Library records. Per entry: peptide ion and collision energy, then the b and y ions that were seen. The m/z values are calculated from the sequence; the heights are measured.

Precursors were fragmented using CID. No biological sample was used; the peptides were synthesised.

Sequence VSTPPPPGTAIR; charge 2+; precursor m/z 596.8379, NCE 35
404.74|3 "y_8^2+"
453.26|100 "y_9^2+"
503.79|24 "y_10^2+"
579.31|36 "b_6"
711.41|3 "y_7"
808.47|4 "y_8"
905.52|6 "y_9"

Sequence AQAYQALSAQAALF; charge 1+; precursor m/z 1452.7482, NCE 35
434.20|3 "b_4"
633.30|6 "b_6"
707.37|6 "y_7"
746.38|29 "b_7"
833.42|14 "b_8"
891.49|9 "y_9"
904.45|40 "b_9"
1019.55|11 "y_10"
1032.51|34 "b_10"
1103.55|60 "b_11"
1174.59|100 "b_12"
1182.62|3 "y_11"
1253.65|29 "y_12"
1287.67|91 "b_13"

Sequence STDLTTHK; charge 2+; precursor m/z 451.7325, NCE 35
147.11|5 "y_1"
189.09|22 "b_2"
243.64|1 "y_4^2+"
284.17|6 "y_2"
304.11|26 "b_3"
357.69|43 "y_6^2+"
385.22|14 "y_3"
408.22|23 "y_7^2+"
417.20|10 "b_4"
486.27|45 "y_4"
518.25|4 "b_5"
599.35|35 "y_5"
714.38|100 "y_6"
756.35|12 "b_7"
815.43|1 "y_7"

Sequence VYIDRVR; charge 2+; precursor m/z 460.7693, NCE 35
175.12|53 "y_1"
263.14|70 "b_2"
273.16|7 "y_4^2+"
274.19|28 "y_2"
329.70|39 "y_5^2+"
373.71|5 "b_6^2+"
376.22|7 "b_3"
411.24|74 "y_6^2+"
430.29|100 "y_3"
491.25|25 "b_4"
545.32|14 "y_4"
647.35|42 "b_5"
658.40|28 "y_5"
746.42|51 "b_6"
821.46|4 "y_6"

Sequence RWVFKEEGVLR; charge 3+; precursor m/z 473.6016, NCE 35
175.12|21 "y_1"
288.20|38 "y_2"
343.19|7 "b_2"
351.69|10 "y_6^2+"
359.21|40 "b_5^2+"
387.27|19 "y_3"
415.74|38 "y_7^2+"
423.73|36 "b_6^2+"
442.26|38 "b_3"
444.29|90 "y_4"
488.26|24 "b_7^2+"
489.27|7 "y_8^2+"
516.77|5 "b_8^2+"
538.81|2 "y_9^2+"
566.30|7 "b_9^2+"
573.34|86 "y_5"
589.32|100 "b_4"
622.84|7 "b_10^2+"
631.85|10 "y_10^2+"
702.38|62 "y_6"
717.42|40 "b_5"
830.47|5 "y_7"

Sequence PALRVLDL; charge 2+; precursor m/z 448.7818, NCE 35
132.10|2 "y_1"
169.10|9 "b_2"
219.64|1 "b_4^2+"
247.13|17 "y_2"
269.18|3 "b_5^2+"
282.18|2 "b_3"
325.72|17 "b_6^2+"
360.21|3 "y_3"
383.23|100 "b_7^2+"
438.28|6 "b_4"
537.35|8 "b_5"
615.38|7 "y_5"
650.43|34 "b_6"
728.47|31 "y_6"
765.46|21 "b_7"
799.50|16 "y_7"